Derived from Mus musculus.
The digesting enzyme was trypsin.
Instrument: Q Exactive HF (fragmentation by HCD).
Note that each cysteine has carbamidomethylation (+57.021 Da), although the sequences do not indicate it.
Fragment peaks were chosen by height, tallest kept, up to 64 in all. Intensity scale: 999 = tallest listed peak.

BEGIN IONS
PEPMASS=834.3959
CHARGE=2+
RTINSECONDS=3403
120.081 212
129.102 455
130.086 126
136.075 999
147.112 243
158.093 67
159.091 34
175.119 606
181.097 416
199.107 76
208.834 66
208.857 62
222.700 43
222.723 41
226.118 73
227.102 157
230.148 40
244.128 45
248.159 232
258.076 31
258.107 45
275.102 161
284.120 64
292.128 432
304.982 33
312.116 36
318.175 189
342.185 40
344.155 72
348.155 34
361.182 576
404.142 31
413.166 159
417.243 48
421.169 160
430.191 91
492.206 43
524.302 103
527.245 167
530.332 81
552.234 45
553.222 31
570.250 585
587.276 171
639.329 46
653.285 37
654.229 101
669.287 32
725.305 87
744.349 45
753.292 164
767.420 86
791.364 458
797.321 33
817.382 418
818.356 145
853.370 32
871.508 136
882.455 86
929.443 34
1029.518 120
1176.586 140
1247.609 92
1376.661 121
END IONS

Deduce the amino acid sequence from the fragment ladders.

Precursor at m/z 834.3959 and 2+, hence neutral mass 1666.777 Da.

Stepping through the y ions from the C-terminus, beginning from water plus a proton (19.018):
y1 147.112: +128.094 = K
y2 248.159: +101.047 = T
y4 524.302: +276.143 = perhaps L/I + Y (order unknown)
y5 639.329: +115.027 = D
y6 767.420: +128.091 = K
y7 882.455: +115.035 = D
y8 1029.518: +147.063 = F
y9 1176.586: +147.068 = F
y10 1247.609: +71.023 = A
y11 1376.661: +129.052 = E
Beyond the last y ion, up to the whole peptide (MH+): 291.12 = perhaps Q + Y (order unknown)

Series: b; read from: N-terminus; start: a proton (1.007):
b2 292.128: +291.121 = perhaps Q + Y (order unknown)
b3 421.169: +129.041 = E
b4 492.206: +71.037 = A

These steps get as far as <gap 291.121>EAFFDKD<gap 276.143>TK, leaving the gaps open.

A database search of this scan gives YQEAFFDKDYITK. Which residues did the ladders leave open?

YQ weighs 291.122, for the gap of 291.121.
YI weighs 276.147, for the gap of 276.143.
Whole peptide: calculated 1666.788 Da, measured 1666.777.

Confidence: 0.99
Marked peaks:
147.112  y1 +K
248.159  y2 +T
524.302  y4 +YI
639.329  y5 +D
767.420  y6 +K
882.455  y7 +D
1029.518  y8 +F
1176.586  y9 +F
1247.609  y10 +A
1376.661  y11 +E
292.128  b2 +YQ
421.169  b3 +E
492.206  b4 +A
129.102  y1-H2O
130.086  y1-NH3
230.148  y2-H2O
744.349  y12-NH3^2+
275.102  b2-NH3
404.142  b3-NH3
348.155  int. EAF
120.081  F immonium
136.075  Y immonium